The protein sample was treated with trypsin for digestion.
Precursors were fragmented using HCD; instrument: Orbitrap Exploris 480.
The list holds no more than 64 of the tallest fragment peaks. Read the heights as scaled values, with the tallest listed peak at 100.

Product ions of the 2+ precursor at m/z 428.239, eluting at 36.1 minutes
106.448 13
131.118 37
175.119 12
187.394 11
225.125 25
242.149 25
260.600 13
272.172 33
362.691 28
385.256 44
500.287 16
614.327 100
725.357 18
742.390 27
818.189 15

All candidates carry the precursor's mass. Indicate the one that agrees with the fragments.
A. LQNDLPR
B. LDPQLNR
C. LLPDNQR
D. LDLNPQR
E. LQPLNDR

A, that is, LQNDLPR. Compare the matched b and y ions: 7 for A, 2 for B, 2 for C, 2 for D and 4 for E.

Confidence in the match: secure, 99%
Matched peaks: y1 175.12; b2-17 225.13; b2 242.15; y2 272.17; y6-18(2+) 362.69; y3 385.26; y4 500.29; y5 614.33; y6-17 725.36; y6 742.39